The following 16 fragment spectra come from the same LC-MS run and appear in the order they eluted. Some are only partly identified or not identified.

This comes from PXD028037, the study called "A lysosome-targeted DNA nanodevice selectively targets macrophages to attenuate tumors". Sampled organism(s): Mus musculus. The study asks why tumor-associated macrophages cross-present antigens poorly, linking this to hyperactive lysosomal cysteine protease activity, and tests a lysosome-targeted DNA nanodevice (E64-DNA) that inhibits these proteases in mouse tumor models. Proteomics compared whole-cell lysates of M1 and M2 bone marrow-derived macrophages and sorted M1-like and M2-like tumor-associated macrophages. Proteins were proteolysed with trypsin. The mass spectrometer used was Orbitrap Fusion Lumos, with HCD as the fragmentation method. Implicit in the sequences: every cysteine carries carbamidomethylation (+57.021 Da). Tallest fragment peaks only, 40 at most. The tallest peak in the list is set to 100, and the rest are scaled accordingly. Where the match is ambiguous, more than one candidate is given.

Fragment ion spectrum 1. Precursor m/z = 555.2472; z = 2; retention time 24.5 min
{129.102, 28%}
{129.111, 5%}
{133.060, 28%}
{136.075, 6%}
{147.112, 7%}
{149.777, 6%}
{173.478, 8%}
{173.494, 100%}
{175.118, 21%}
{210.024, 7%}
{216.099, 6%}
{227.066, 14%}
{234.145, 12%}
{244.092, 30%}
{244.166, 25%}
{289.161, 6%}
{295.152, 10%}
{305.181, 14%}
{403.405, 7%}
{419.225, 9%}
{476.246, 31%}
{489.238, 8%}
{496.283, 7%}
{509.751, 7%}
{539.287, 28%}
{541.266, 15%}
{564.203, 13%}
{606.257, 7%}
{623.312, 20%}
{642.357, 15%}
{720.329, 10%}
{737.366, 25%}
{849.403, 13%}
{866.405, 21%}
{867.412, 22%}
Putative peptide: DQENFGNASK
P(correct): 99%
Formula: C45H68N14O19
Labelled peaks: 476.25 y5 | 244.09 b2 | 129.10 y1-H2O | 737.37 y7 | 867.41 y8 isotope | 866.41 y8 | 623.31 y6 | 227.07 b2-NH3 | 305.18 y3 | 234.15 y2 | 720.33 y7-NH3 | 419.23 y4 | 147.11 y1 | 216.10 a2

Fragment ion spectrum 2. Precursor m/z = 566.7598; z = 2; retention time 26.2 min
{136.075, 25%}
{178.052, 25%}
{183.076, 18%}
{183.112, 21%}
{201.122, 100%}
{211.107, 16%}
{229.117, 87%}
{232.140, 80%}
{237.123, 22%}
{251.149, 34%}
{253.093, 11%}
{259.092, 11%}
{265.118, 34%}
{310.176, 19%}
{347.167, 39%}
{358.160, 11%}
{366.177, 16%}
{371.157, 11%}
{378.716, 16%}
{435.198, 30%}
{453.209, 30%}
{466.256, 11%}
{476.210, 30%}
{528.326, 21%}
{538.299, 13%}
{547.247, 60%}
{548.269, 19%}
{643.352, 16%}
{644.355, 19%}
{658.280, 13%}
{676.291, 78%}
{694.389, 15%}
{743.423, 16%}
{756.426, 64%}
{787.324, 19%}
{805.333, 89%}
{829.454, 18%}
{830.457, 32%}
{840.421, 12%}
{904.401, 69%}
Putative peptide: VEVYGCSYR
P(correct): 90%
Formula: C49H73N13O16S
Protein's organism: Mus musculus
Labelled peaks: 201.12 a2 | 805.33 y6 | 229.12 b2 | 904.40 y7 | 136.08 Y immonium | 787.32 y6-H2O | 310.18 b3-H2O | 548.27 b5 | 211.11 b2-H2O

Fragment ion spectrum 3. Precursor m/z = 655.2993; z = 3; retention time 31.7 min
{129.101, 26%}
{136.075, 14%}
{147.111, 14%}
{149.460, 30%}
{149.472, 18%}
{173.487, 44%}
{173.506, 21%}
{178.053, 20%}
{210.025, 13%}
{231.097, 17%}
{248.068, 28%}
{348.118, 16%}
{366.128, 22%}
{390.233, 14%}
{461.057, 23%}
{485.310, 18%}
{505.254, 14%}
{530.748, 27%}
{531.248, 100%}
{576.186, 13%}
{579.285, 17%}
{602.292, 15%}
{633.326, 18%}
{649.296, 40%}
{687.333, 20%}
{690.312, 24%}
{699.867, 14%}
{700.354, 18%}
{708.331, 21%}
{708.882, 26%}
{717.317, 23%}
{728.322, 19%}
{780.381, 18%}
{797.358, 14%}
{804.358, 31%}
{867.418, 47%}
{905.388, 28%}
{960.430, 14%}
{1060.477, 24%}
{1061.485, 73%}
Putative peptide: EELHAQCTQSFQDKDK
P(correct): 99%
Formula: C81H126N24O31S
Protein's organism: Mus musculus
Labelled peaks: 867.42 y7 | 649.30 precursor-H2O+++ | 129.10 y1-H2O | 690.31 b6-H2O | 708.33 b6 | 728.32 y12++ | 633.33 y5 | 780.38 y6 | 231.10 a2 | 390.23 y3 | 505.25 y4 | 147.11 y1

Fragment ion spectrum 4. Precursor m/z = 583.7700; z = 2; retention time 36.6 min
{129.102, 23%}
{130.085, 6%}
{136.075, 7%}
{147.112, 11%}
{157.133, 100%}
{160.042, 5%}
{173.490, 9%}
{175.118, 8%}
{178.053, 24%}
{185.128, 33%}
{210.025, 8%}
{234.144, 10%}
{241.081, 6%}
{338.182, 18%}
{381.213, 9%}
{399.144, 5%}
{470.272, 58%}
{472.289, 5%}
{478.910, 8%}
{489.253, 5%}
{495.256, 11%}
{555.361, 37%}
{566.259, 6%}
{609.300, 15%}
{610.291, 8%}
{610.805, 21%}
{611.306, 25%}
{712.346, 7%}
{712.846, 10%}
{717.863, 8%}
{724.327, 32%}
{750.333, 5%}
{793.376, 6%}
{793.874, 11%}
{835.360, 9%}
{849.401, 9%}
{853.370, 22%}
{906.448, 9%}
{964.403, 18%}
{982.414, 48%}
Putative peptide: IAECM(+15.99)RNEK
P(correct): 90%
Formula: C45H79N15O17S2
Protein's organism: Mus musculus
Labelled peaks: 157.13 a2 | 982.41 y7 | 185.13 b2 | 129.10 y1-H2O | 853.37 y6 | 964.40 y7-H2O | 147.11 y1 | 835.36 y6-H2O | 130.09 y1-NH3

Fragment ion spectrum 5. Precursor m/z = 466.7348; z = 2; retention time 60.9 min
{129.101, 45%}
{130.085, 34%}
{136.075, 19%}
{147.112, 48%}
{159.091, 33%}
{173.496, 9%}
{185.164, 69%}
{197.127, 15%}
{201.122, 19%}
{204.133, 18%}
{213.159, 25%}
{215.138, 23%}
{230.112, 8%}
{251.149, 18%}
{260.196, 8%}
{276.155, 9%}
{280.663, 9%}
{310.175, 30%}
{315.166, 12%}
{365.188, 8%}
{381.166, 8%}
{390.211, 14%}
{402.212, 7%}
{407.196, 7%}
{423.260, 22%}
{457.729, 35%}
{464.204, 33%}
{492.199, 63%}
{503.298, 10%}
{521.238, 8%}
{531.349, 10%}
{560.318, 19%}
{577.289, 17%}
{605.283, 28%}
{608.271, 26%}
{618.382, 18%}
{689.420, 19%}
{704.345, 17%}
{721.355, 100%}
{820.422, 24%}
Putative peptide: EGWHLYK
P(correct): 99%
Formula: C45H61N11O11
Protein's organism: Mus musculus
Labelled peaks: 492.20 b4-H2O | 147.11 y1 | 129.10 y1-H2O | 457.73 precursor-H2O++ | 130.09 y1-NH3 | 159.09 W immonium | 310.18 y2 | 605.28 b5-H2O | 423.26 y3 | 136.08 Y immonium | 560.32 y4 | 280.66 y4++ | 365.19 y5-NH3++ | 381.17 GWH internal | 402.21 y6++
Looks chimeric with: IVLSNMEK, 2+, precursor 467.26. Ions: 213.16 b2 | 276.16 y2 | 407.20 y3 | 521.24 y4 | 608.27 y5 | 721.36 y6 | 820.42 y7

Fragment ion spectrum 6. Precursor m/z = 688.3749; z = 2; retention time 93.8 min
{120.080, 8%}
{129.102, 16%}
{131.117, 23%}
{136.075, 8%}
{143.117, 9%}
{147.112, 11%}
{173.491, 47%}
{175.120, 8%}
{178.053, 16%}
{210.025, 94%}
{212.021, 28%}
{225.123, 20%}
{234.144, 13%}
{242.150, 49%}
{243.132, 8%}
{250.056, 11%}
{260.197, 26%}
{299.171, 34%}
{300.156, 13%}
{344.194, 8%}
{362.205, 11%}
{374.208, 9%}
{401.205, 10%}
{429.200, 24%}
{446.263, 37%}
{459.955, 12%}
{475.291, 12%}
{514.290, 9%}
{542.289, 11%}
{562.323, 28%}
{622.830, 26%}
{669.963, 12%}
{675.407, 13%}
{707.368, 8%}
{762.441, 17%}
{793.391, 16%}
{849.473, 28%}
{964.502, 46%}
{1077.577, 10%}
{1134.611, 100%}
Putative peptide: IQGLDSSLSLQSK
P(correct): 99%
Formula: C58H102N16O22
Protein's organism: Mus musculus
Labelled peaks: 1134.61 y11 | 242.15 b2 | 964.50 y9 | 299.17 b3 | 562.32 y5 | 849.47 y8 | 622.83 y12-H2O++ | 225.12 b2-NH3 | 762.44 y7 | 129.10 y1-H2O | 675.41 y6 | 234.14 y2 | 475.29 y4 | 147.11 y1 | 362.21 y3 | 1077.58 y10 | 344.19 y3-H2O

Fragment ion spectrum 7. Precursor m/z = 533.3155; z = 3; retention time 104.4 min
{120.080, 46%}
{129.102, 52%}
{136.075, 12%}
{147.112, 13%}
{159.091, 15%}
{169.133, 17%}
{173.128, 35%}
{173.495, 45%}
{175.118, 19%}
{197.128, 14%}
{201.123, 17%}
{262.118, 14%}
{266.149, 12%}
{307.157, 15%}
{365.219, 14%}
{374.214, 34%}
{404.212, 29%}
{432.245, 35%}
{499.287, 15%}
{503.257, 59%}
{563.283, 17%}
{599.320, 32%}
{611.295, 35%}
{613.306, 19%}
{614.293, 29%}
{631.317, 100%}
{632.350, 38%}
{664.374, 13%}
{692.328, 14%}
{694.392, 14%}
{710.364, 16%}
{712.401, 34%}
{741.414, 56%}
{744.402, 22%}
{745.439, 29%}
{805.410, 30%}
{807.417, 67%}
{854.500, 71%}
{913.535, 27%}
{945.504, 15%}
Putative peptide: WKQPLTVIVTPTSK
P(correct): 90%
Formula: C75H124N18O20
Protein's organism: Mus musculus
Labelled peaks: 129.10 y1-H2O | 632.35 y6 | 432.25 y4 | 745.44 y7 | 159.09 W immonium | 147.11 y1
Looks chimeric with: KLQELELLQEAQR, 3+, precursor 533.30. Ions: 175.12 y1 | 374.21 y3 | 499.29 b4 | 503.26 y4 | 631.32 y5 | 741.41 b6 | 744.40 y6 | 854.50 b7

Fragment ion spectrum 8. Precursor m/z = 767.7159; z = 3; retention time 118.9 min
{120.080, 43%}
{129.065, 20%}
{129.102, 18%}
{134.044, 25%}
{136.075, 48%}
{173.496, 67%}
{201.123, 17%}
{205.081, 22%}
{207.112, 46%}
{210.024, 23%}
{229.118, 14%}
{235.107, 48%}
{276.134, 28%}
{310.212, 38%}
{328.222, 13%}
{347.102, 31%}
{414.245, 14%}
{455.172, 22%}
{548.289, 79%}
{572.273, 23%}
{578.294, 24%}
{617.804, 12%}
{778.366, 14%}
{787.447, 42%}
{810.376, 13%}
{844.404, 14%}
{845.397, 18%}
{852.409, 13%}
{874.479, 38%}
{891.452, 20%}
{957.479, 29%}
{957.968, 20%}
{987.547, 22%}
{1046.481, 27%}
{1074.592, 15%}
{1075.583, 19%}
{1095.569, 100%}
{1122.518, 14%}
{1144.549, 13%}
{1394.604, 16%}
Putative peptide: AYLSEGPYYVKPVATTAVEGAD
P(correct): 60%
Labelled peaks: 136.08 Y immonium | 235.11 b2 | 207.11 a2 | 134.04 y1 | 205.08 y2

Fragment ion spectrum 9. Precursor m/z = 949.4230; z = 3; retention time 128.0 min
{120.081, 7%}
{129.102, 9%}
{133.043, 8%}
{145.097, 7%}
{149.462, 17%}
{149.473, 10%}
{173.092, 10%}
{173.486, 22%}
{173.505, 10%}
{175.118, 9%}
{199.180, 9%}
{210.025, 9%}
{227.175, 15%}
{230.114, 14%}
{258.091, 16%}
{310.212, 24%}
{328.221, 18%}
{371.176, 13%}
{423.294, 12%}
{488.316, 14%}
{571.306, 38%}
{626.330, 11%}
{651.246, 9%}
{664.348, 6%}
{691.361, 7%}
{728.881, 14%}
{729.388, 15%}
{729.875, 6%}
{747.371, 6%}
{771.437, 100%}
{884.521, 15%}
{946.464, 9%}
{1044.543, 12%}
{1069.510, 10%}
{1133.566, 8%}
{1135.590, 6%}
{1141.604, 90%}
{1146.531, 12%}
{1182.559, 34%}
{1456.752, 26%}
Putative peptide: TAGLCEGCHEADFEQPCLPADSLLR
P(correct): 90%
Formula: C118H184N34O42S3
Protein's organism: Mus musculus
Labelled peaks: 771.44 y7 | 1141.60 y10 | 571.31 y10++ | 258.09 PC internal | 884.52 y8 | 227.18 LL internal | 230.11 b3 | 488.32 y4 | 371.18 PCL internal | 1044.54 y9 | 626.33 y11-H2O++ | 173.09 b2 | 175.12 y1 | 651.25 b12++ | 199.18 LL-CO internal | 133.04 C(cam) immonium | 120.08 F immonium | 145.10 a2

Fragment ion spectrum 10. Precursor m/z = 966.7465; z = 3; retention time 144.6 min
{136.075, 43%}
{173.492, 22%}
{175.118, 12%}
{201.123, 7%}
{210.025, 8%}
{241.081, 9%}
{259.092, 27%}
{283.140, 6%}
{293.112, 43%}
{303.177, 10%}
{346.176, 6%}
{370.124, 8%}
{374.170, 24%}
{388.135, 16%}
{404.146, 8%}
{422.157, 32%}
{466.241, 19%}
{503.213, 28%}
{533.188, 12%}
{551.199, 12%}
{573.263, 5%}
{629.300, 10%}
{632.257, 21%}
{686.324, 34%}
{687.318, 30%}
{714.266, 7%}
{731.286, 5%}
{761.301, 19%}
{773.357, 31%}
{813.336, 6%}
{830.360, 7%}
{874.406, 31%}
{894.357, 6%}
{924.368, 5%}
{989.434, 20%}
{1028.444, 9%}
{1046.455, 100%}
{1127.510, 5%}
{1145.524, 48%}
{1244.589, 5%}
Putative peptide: (-17.03)-QVYEEEYGSNLEDDVVGDTSGYYQR
P(correct): 99%
Formula: C125H176N30O50
Protein's organism: Mus musculus
Labelled peaks: 1046.46 y9 | 1145.52 y10 | 136.08 Y immonium | 293.11 YE internal | 686.32 y5 | 422.16 YEE internal | 773.36 y6 | 874.41 y7 | 503.21 b4 | 259.09 EE internal | 374.17 b3 | 632.26 b5 | 989.43 y8 | 761.30 b6 | 466.24 y3 | 388.14 EEE internal | 551.20 YEEE internal | 175.12 y1 | 303.18 y2 | 629.30 y4 | 1028.44 y9-H2O | 241.08 EE-H2O internal | 404.15 YEE-H2O internal | 370.12 EEE-H2O internal | 346.18 a3 | 1127.51 y10-H2O | 1244.59 y11 | 573.26 y10++ | 924.37 b7

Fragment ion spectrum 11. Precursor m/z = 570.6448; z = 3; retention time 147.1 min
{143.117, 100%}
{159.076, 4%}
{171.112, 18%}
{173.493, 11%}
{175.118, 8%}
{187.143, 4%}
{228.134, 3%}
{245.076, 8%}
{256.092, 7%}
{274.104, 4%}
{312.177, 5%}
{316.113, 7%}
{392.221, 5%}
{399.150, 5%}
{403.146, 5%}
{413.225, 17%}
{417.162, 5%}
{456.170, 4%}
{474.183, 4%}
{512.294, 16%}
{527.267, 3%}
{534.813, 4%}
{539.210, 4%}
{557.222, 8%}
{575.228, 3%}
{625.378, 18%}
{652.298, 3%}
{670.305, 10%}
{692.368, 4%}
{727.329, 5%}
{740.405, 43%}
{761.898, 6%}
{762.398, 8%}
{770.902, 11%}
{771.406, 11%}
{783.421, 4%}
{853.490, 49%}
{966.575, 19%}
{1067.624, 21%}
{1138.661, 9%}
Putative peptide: VSLTLADLEQLAGSHR
P(correct): 90%
Formula: C73H124N22O25
Protein's organism: Mus musculus
Labelled peaks: 175.12 y1 | 762.40 y14++ | 312.18 y2 | 527.27 y5
Looks chimeric with: GIGTDEATIIDIVTHR, 3+, precursor 570.97. Ions: 171.11 b2 | 228.13 b3 | 413.23 y3 | 512.29 y4 | 625.38 y5 | 740.41 y6 | 853.49 y7 | 966.58 y8 | 1067.62 y9 | 1138.66 y10

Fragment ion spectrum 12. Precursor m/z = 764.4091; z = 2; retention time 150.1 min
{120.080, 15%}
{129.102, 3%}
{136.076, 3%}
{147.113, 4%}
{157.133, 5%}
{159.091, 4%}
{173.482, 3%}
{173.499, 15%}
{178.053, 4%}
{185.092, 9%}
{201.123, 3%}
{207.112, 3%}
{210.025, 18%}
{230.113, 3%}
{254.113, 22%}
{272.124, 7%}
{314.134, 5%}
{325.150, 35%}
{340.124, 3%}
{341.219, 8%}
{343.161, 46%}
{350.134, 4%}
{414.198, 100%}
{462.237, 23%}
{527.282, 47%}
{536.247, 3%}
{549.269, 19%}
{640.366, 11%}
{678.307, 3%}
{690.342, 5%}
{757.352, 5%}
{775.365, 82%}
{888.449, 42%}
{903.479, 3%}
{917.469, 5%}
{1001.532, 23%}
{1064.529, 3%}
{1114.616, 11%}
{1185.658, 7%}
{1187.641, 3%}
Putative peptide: (+42.01)-AASAALILPESPSMK
P(correct): 99%
Formula: C67H114N16O22S
Protein's organism: Mus musculus
Labelled peaks: 414.20 b5 | 775.37 y7 | 527.28 b6 | 343.16 b4 | 888.45 y8 | 325.15 b4-H2O | 1001.53 y9 | 462.24 y4 | 254.11 b3-H2O | 549.27 y5 | 640.37 b7 | 1114.62 y10 | 185.09 b2 | 272.12 b3 | 1185.66 y11 | 314.13 PES internal | 757.35 y7-H2O | 147.11 y1 | 230.11 ASA internal | 129.10 y1-H2O | 678.31 y6

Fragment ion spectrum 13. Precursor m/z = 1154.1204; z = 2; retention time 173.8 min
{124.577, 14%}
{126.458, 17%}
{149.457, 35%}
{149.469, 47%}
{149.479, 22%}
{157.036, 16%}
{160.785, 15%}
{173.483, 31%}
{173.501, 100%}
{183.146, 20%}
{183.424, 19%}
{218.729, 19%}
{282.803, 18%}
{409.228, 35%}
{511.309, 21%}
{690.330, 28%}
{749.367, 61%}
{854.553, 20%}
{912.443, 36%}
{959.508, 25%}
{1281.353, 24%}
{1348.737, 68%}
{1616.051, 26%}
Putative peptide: VVAPFMSNIPLLLYPQDHPR
P(correct): 60%
Labelled peaks: 1348.74 y11 | 749.37 y6 | 912.44 y7 | 409.23 y3 | 690.33 PFMSNI internal | 959.51 b9

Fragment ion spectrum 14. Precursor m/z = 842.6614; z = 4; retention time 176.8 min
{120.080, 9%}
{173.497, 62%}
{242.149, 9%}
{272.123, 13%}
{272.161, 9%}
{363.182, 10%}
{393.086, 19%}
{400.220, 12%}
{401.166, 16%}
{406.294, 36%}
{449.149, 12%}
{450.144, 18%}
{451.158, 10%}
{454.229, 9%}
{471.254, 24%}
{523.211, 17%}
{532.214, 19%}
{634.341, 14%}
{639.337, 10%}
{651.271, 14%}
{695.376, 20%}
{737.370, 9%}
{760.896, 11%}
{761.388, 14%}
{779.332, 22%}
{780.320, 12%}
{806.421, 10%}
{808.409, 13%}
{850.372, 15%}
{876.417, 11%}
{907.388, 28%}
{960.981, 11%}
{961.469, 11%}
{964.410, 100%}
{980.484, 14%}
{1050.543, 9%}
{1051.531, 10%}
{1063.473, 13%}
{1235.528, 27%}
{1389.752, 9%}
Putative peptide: SALQAIGVEAHQAIMIGDDIVGDVGGAQQCGMR
P(correct): 90%
Formula: C139H231N43O48S3
Protein's organism: Mus musculus
Labelled peaks: 964.41 y9 | 907.39 y8 | 1235.53 y12 | 471.25 b5 | 779.33 y6 | 695.38 b14++ | 523.21 y4 | 401.17 IGDD internal | 850.37 y7 | 651.27 y5 | 1063.47 y10 | 272.12 VGD internal | 400.22 b4 | 760.90 b15++ | 960.98 b19++ | 363.18 y3 | 272.16 b3 | 242.15 LQ internal | 454.23 b5-NH3 | 1389.75 b14

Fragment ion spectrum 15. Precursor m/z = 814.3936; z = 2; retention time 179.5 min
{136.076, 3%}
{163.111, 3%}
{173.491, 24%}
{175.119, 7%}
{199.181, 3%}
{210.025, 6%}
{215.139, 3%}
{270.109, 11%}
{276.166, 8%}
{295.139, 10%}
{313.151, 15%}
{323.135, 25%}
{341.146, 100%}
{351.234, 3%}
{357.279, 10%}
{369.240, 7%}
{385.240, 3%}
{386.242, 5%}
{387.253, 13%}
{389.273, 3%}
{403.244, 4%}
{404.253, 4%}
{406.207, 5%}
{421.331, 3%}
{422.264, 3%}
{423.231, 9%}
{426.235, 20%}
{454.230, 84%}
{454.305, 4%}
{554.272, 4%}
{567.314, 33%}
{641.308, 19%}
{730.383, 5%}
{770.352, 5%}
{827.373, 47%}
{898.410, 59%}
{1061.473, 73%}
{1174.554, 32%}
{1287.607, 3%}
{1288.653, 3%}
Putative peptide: (-17.03)-QASALLYAGESMFTR
P(correct): 99%
Formula: C72H110N18O23S
Protein's organism: Mus musculus
Labelled peaks: 341.15 b4 | 454.23 b5 | 1061.47 y9 | 898.41 y8 | 827.37 y7 | 567.31 b6 | 1174.55 y10 | 323.14 b4-H2O | 426.24 a5 | 641.31 y5 | 313.15 a4 | 270.11 b3 | 423.23 y3 | 276.17 y2 | 175.12 y1 | 770.35 y6 | 730.38 b7 | 406.21 y3-NH3 | 554.27 y4 | 136.08 Y immonium

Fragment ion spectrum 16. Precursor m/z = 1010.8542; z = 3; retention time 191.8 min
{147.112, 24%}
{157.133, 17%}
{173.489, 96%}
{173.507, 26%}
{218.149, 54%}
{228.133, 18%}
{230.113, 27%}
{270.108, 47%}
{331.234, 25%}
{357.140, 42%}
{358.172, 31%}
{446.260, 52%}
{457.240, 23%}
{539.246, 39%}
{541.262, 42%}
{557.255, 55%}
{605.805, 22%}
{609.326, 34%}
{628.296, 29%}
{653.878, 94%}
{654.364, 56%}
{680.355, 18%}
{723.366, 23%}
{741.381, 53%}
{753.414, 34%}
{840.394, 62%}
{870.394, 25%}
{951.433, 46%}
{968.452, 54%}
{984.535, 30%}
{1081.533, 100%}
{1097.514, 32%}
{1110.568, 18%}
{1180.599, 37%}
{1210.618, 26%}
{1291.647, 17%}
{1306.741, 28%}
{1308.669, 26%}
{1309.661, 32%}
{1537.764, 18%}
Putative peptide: ALPGDSSLPTDVQLVTQQVIQCAYDIAK
P(correct): 99%
Formula: C132H216N34O45S
Protein's organism: Mus musculus
Labelled peaks: 1081.53 y9 | 840.39 y7 | 557.26 PGDSSL internal | 218.15 y2 | 968.45 y8 | 741.38 b8 | 446.26 y4 | 270.11 PGD internal | 951.43 y8-NH3 | 541.26 b6 | 357.14 PGDS internal | 1180.60 y10 | 609.33 y5 | 358.17 TQQ internal | 628.30 b7 | 230.11 TQ internal | 1308.67 y11 | 331.23 y3 | 147.11 y1 | 457.24 VTQQ internal | 723.37 b8-H2O | 680.36 y6 | 1537.76 y13 | 228.13 VQ internal | 157.13 a2 | 1291.65 y11-NH3